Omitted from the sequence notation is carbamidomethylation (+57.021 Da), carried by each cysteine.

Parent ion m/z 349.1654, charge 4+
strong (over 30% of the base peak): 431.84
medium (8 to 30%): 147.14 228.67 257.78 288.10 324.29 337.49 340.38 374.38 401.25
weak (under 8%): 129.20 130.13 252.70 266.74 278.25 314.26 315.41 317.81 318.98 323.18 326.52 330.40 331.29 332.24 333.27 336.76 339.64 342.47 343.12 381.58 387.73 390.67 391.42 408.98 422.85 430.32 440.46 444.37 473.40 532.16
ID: REDMDLEDSRK
Estimated probability: 0.99
Modifications: none
Chemical formula: C54H92N18O23S
Calculated mass: 1392.6303 Da
Precursor error: +1.5 ppm
Observed mass: 1392.632 Da
Order taken from the database: R1-D3, L6-R10
Explained peaks: y1 (147.14) | y6²⁺ (374.38) | y7²⁺ (431.84) | b3 (401.25) | b4 (532.16) | b5²⁺ (324.29)

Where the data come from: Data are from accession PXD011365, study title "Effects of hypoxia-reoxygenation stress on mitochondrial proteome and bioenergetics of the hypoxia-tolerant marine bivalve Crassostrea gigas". Sample species: Magallana gigas. The protein sample was treated with trypsin for digestion. Fragment tolerance: 0.5 m/z.